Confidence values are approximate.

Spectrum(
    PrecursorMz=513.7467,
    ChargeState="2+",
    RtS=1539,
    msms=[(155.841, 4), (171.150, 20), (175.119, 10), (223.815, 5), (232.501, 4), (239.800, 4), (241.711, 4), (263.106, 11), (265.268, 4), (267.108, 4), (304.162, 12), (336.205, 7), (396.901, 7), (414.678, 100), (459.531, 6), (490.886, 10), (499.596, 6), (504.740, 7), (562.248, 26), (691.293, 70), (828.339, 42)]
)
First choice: VVHEEEER
Assignment confidence: near certain
Alternatives: nothing close
Mods: none | Matched intensity: 82% | Bonds covered: 5 of 7 | Residues the ladder does not order: none
Fragment matches: y1+ 175.119 | y2+ 304.162 | y4+ 562.248 | y5+ 691.293 | y6+ 828.339 | y6++ 414.678 | b3+ 336.205 | a2+ 171.150 | parent-H2O++ 504.740 | internal-HE 267.108

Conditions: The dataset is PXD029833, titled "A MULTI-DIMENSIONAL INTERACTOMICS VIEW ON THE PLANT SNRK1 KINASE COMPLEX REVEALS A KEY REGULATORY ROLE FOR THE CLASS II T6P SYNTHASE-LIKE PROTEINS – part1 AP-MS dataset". Sample organism: Arabidopsis thaliana. Digestion was done with trypsin.